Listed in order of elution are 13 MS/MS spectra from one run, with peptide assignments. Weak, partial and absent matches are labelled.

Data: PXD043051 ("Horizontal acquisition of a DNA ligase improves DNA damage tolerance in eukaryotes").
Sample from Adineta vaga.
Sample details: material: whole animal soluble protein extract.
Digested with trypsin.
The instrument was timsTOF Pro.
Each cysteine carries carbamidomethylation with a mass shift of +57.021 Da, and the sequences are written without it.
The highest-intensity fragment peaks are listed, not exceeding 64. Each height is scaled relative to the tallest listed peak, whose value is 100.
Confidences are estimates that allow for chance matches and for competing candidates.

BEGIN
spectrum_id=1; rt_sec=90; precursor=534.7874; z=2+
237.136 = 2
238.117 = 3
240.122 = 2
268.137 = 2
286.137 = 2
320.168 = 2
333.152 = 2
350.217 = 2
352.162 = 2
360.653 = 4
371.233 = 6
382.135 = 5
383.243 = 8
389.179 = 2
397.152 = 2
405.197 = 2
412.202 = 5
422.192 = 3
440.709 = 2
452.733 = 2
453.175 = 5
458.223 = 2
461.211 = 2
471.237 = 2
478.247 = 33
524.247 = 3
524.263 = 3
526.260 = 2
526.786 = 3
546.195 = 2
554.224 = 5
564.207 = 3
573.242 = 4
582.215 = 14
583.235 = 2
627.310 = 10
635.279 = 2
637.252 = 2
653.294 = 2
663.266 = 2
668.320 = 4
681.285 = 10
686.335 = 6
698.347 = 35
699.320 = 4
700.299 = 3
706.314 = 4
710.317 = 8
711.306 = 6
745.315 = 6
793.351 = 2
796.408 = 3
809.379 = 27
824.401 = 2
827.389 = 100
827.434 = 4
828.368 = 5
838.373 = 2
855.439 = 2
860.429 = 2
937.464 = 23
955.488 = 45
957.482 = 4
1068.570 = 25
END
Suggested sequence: IKEAEDHVK (prob. 90%)
Modified residues: none
Molecular formula: C46H77N13O16
Precursor error: -0.8 ppm
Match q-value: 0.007
Fragment matches: 383.243 [y3]; 627.310 [y5]; 698.347 [y6]; 827.389 [y7]; 955.488 [y8]; 478.247 [y8++]; 371.233 [b3]; 686.335 [b6]; 412.202 [b7++]; 809.379 [y7-H2O]; 405.197 [y7-H2O++]; 668.320 [b6-H2O]; 452.733 [b8-H2O++]; 1068.570 [prec]; 237.136 [internal HV]; 352.162 [internal DHV]; 382.135 [internal EDH]; 453.175 [internal AEDH]; 458.223 [internal KEAE]

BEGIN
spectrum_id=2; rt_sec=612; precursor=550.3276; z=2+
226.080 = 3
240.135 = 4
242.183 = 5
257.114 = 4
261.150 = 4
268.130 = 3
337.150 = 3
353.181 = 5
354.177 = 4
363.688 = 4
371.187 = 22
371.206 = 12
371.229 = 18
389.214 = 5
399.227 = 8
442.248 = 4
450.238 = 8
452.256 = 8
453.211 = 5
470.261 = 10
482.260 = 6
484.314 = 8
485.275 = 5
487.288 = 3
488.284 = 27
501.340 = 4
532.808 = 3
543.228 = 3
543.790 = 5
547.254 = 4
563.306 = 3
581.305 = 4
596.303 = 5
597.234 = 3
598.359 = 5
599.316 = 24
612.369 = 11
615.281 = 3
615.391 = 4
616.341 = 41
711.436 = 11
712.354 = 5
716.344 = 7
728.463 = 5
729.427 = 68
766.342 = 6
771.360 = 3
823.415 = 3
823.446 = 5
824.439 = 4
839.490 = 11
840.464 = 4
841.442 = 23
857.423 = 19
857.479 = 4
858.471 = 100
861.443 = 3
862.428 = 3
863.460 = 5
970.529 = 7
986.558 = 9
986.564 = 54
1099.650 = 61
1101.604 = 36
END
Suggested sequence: LKELQVQNK (prob. 98%)
Modified residues: none
Molecular formula: C48H86N14O15
Precursor error: +0.9 ppm
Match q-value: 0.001
Fragment matches: 389.214 [y3]; 488.284 [y4]; 616.341 [y5]; 729.427 [y6]; 858.471 [y7]; 986.564 [y8]; 242.183 [b2]; 371.229 [b3]; 484.314 [b4]; 612.369 [b5]; 711.436 [b6]; 839.490 [b7]; 371.206 [y3-H2O]; 599.316 [y5-NH3]; 840.464 [y7-H2O]; 841.442 [y7-NH3]; 485.275 [y8-NH3++]; 1099.650 [prec]; 470.261 [internal ELQV]

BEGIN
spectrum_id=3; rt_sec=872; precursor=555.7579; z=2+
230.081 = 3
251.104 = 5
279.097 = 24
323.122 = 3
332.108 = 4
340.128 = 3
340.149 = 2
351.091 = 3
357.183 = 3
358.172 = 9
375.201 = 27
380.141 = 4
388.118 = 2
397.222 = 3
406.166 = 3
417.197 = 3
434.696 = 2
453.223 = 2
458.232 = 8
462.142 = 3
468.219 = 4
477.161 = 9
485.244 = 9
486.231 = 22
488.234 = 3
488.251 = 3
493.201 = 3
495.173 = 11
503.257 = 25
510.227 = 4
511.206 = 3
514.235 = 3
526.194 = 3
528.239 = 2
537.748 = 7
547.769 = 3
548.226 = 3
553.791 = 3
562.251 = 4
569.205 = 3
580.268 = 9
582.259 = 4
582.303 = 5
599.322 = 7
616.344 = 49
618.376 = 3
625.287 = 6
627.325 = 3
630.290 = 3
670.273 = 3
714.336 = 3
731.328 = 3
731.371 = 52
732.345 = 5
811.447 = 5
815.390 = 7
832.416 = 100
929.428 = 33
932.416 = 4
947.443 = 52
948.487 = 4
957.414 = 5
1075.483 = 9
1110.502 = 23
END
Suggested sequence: YDTDIGNQGK (prob. 95%)
Modified residues: none
Molecular formula: C46H71N13O19
Precursor error: +2.1 ppm
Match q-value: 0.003
Fragment matches: 503.257 [y5]; 616.344 [y6]; 731.371 [y7]; 832.416 [y8]; 947.443 [y9]; 279.097 [b2]; 380.141 [b3]; 495.173 [b4]; 486.231 [y5-NH3]; 599.322 [y6-NH3]; 714.336 [y7-NH3]; 357.183 [y7-H2O++]; 815.390 [y8-NH3]; 929.428 [y9-H2O]; 477.161 [b4-H2O]; 251.104 [a2]; 1110.502 [prec]; 332.108 [internal DTD]

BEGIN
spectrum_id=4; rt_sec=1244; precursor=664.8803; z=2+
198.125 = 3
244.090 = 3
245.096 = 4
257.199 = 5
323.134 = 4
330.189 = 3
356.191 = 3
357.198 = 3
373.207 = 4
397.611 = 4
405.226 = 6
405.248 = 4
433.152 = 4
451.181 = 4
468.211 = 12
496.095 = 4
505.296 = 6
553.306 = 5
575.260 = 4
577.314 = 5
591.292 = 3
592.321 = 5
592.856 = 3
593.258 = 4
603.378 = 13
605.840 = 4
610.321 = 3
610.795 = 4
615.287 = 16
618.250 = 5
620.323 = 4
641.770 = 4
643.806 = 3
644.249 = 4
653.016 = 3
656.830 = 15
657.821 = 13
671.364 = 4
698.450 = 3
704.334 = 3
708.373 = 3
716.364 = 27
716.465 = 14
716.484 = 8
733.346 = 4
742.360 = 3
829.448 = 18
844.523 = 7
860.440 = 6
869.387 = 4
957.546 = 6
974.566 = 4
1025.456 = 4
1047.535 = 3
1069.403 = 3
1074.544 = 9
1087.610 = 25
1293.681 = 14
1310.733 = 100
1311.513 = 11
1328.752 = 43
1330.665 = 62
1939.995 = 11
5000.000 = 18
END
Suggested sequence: QINEQLTNIKK (prob. 90%)
Modified residues: none
Molecular formula: C57H101N17O19
Precursor error: +0.1 ppm
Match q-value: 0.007
Fragment matches: 603.378 [y5]; 716.465 [y6]; 844.523 [y7]; 1087.610 [y9]; 356.191 [b3]; 257.199 [y2-H2O]; 698.450 [y6-H2O]; 468.211 [b4-NH3]; 708.373 [b6-H2O]; 1328.752 [prec]

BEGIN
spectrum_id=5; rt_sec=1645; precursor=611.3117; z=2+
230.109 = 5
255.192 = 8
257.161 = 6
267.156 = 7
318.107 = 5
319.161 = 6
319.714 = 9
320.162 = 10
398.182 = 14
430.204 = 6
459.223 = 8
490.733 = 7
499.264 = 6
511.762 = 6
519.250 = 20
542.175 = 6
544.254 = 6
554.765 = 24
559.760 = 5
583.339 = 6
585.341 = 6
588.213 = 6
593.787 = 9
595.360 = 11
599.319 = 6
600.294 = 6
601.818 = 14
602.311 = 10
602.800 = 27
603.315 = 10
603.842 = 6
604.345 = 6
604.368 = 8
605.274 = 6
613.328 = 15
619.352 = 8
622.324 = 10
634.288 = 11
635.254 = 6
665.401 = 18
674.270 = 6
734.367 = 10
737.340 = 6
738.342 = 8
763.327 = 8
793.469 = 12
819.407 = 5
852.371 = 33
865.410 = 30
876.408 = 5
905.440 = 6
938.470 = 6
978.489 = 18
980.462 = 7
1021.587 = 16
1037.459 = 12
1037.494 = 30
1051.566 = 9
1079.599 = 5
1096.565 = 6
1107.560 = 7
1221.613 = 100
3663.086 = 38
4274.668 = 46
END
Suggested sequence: DIKQFDEQAK (prob. 60%); DIKQDFEQAK (prob. 5%); another sequence or form (prob. 35%)
Fragment matches for the leading candidate: 737.340 [y6]; 865.410 [y7]; 876.408 [b7]; 602.311 [prec-H2O++]; 602.800 [prec-NH3++]; 1221.613 [prec]

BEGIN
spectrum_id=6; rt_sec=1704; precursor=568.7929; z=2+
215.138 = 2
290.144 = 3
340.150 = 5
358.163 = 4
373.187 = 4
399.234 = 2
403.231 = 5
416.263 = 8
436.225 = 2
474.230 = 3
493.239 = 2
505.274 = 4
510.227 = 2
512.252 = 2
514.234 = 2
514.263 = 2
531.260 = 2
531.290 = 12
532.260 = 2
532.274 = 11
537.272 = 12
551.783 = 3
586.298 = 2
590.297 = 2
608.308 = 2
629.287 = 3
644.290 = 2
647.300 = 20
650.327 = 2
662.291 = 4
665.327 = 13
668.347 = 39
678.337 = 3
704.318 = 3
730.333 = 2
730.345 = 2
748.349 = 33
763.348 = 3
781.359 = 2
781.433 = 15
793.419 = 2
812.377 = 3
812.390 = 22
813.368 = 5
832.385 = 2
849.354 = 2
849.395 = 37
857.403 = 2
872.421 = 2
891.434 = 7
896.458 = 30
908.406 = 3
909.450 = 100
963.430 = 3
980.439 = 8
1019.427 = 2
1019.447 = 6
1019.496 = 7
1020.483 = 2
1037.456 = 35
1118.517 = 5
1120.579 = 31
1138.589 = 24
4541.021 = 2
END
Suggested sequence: VQPFQTGMTK (prob. 98%)
Modified residues: none
Molecular formula: C50H81N13O15S
Precursor error: +1.5 ppm
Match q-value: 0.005
Fragment matches: 436.225 [y4]; 537.272 [y5]; 665.327 [y6]; 812.390 [y7]; 909.450 [y8]; 891.434 [y8-H2O]; 1019.496 [y9-H2O]; 1020.483 [y9-NH3]; 373.187 [internal QPF]; 531.260 [internal PFQTG]
Another precursor seems to contribute: VGMTTDEIDR (2+, m/z 568.77): 290.144 [y2]; 403.231 [y3]; 532.274 [y4]; 647.300 [y5]; 748.349 [y6]; 849.395 [y7]; 980.439 [y8]; 1037.456 [y9]

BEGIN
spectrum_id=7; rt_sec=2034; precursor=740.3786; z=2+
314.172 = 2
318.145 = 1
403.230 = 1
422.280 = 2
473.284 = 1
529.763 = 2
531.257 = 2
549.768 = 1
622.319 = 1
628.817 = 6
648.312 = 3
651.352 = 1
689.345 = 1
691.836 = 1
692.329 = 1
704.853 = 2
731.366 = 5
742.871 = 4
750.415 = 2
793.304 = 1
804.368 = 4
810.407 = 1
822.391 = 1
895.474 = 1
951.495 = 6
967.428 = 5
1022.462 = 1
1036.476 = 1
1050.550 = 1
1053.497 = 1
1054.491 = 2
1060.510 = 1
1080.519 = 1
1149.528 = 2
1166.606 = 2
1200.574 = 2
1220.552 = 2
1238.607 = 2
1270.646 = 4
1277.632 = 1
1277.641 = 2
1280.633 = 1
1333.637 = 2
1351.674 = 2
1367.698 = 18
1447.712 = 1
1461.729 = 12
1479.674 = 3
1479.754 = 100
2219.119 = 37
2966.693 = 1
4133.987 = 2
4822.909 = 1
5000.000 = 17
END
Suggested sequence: KALSIYDDYVHR (prob. 90%)
Modified residues: none
Molecular formula: C67H102N18O20
Precursor error: -6.2 ppm
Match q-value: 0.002
Fragment matches: 689.345 [y5]; 804.368 [y6]; 967.428 [y7]; 1080.519 [y8]; 1280.633 [y10]; 1351.674 [y11]

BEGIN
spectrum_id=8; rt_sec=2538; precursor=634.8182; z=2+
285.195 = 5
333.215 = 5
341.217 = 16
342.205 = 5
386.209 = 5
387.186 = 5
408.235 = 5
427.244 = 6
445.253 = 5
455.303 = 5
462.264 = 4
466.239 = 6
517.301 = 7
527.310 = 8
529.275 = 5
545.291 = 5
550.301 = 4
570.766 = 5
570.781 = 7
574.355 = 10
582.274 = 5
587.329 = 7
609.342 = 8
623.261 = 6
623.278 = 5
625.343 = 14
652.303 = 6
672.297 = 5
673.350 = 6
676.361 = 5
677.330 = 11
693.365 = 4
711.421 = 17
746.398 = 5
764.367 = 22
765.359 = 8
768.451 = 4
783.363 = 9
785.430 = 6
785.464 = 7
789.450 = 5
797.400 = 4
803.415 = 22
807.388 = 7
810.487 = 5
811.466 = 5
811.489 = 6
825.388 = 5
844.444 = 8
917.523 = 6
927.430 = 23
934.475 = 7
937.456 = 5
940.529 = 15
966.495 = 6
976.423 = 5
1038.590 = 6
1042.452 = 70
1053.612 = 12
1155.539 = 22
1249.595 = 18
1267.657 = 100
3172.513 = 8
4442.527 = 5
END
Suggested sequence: ILDYSCLQEK (prob. 98%)
Modified residues: only the fixed ones
Molecular formula: C55H89N13O19S
Precursor error: +7.9 ppm
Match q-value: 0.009
Fragment matches: 517.301 [y4]; 677.330 [y5]; 764.367 [y6]; 927.430 [y7]; 1042.452 [y8]; 1155.539 [y9]; 342.205 [b3]; 386.209 [y3-H2O]; 387.186 [y3-NH3]

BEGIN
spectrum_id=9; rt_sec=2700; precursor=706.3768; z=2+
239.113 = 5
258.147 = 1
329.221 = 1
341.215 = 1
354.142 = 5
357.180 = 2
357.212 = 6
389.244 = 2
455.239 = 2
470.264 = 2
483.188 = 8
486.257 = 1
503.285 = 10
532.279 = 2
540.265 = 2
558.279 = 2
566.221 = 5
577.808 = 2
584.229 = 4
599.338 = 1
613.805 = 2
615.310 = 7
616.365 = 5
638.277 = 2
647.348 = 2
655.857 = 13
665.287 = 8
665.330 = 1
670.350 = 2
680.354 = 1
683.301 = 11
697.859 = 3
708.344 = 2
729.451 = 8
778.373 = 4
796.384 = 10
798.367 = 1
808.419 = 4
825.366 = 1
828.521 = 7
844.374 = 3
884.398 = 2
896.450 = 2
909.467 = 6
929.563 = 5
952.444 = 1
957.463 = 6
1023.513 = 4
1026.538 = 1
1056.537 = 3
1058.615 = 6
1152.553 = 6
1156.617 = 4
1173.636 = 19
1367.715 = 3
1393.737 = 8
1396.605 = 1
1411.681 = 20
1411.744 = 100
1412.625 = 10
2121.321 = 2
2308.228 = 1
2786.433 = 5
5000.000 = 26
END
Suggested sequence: THDETVLLNELK (prob. 99%)
Modified residues: none
Molecular formula: C61H102N16O22
Precursor error: +2.5 ppm
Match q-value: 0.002
Fragment matches: 389.244 [y3]; 503.285 [y4]; 616.365 [y5]; 729.451 [y6]; 828.521 [y7]; 929.563 [y8]; 1058.615 [y9]; 1173.636 [y10]; 655.857 [y11++]; 239.113 [b2]; 354.142 [b3]; 483.188 [b4]; 584.229 [b5]; 683.301 [b6]; 796.384 [b7]; 909.467 [b8]; 455.239 [b8++]; 1023.513 [b9]; 1152.553 [b10]; 486.257 [y4-NH3]; 599.338 [y5-NH3]; 1156.617 [y10-NH3]; 647.348 [y11-NH3++]; 566.221 [b5-H2O]; 665.287 [b6-H2O]; 778.373 [b7-H2O]; 697.859 [prec-NH3++]; 1411.744 [prec]; 357.180 [internal LNE]; 470.264 [internal LLNE]

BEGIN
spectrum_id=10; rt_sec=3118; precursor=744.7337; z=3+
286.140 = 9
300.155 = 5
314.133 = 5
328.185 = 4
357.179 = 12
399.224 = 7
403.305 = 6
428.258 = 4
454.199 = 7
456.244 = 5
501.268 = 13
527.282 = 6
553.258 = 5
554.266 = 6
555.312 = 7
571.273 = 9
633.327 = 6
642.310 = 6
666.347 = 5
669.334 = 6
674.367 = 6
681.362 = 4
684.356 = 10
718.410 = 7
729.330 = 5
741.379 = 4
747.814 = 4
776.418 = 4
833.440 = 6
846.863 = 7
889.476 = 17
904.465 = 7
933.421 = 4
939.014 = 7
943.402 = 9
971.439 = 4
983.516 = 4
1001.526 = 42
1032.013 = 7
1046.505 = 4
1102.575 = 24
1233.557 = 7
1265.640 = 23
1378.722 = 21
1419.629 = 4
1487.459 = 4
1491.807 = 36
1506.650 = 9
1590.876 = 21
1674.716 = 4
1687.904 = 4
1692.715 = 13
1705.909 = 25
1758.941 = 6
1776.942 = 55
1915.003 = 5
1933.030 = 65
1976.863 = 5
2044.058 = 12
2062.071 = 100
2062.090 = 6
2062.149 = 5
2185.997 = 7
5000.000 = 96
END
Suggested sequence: AVEGVTDVIIYAPADEADKKK (prob. 90%)
Modified residues: none
Molecular formula: C99H162N24O34
Precursor error: +4.8 ppm
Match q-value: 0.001
Fragment matches: 403.305 [y3]; 718.410 [y6]; 833.440 [y7]; 904.465 [y8]; 1001.526 [y9]; 501.268 [y9++]; 1776.942 [y16]; 1933.030 [y18]; 2062.071 [y19]; 300.155 [b3]; 357.179 [b4]; 456.244 [b5]; 983.516 [y9-H2O]; 666.347 [y12-NH3++]; 1758.941 [y16-H2O]; 1915.003 [y18-H2O]; 2044.058 [y19-H2O]; 286.140 [internal VEG]; 328.185 [internal DVI]

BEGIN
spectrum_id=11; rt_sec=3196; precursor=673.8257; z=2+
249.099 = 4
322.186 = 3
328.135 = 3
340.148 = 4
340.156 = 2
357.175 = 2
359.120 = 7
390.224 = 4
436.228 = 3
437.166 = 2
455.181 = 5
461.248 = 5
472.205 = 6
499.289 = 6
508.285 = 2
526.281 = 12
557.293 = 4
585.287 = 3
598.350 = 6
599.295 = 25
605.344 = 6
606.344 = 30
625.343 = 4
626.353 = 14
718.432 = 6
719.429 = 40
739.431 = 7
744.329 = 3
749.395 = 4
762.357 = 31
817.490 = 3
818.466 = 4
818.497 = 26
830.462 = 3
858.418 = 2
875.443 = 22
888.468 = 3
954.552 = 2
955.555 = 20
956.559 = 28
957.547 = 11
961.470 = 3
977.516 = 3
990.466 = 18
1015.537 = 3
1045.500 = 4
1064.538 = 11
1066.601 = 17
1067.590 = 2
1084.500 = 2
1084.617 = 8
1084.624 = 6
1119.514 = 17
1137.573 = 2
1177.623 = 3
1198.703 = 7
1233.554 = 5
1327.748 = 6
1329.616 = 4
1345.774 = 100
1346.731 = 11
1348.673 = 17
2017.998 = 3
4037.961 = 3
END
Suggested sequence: LDENLYYNFR (prob. 98%)
Modified residues: none
Molecular formula: C62H87N15O19
Precursor error: +4.9 ppm
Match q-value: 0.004
Fragment matches: 322.186 [y2]; 436.228 [y3]; 599.295 [y4]; 762.357 [y5]; 875.443 [y6]; 1233.554 [y9]; 472.205 [b4]; 585.287 [b5]; 858.418 [y6-NH3]; 340.148 [b3-H2O]; 455.181 [b4-NH3]; 557.293 [a5]

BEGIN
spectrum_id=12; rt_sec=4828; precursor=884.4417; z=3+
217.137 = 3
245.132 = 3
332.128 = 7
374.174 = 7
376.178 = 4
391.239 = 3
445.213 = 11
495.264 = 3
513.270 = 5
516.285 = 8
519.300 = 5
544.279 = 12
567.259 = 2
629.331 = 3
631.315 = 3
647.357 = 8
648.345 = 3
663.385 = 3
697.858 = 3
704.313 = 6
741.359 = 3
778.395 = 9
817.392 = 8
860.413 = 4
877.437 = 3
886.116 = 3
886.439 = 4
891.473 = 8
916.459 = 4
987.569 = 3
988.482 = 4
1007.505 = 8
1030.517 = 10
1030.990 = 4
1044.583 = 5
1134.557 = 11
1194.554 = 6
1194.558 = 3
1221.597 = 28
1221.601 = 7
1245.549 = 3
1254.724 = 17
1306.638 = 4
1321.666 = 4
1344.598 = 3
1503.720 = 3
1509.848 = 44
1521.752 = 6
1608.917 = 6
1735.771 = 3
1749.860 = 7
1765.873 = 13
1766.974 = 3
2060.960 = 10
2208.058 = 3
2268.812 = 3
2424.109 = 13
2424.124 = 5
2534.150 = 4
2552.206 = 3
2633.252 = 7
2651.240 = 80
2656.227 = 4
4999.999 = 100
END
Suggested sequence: YPVSRAGRLMEAVSQDLMQQMLK (prob. 85%); another sequence or form (prob. 15%)
Modified residues: none
Molecular formula: C113H191N33O34S3
Precursor error: -13.6 ppm
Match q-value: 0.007
Fragment matches: 391.239 [y3]; 519.300 [y4]; 647.357 [y5]; 778.395 [y6]; 891.473 [y7]; 1134.557 [y9]; 1221.597 [y10]; 988.482 [y8-H2O]; 1503.720 [y13-NH3]; 817.392 [y14-H2O++]

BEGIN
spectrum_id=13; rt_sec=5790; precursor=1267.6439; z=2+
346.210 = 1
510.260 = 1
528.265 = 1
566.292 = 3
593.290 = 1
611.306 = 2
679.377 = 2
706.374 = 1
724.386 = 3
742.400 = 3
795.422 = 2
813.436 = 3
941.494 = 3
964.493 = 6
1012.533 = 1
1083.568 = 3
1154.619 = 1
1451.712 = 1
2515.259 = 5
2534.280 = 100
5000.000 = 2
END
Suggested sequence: ESGLLVLTGAAAALDATPGM[Oxidation]IGYGAAK (prob. 60%); another sequence or form (prob. 40%)
Fragment matches: 346.210 [y4]; 566.292 [y6]; 679.377 [y7]; 1451.712 [y15]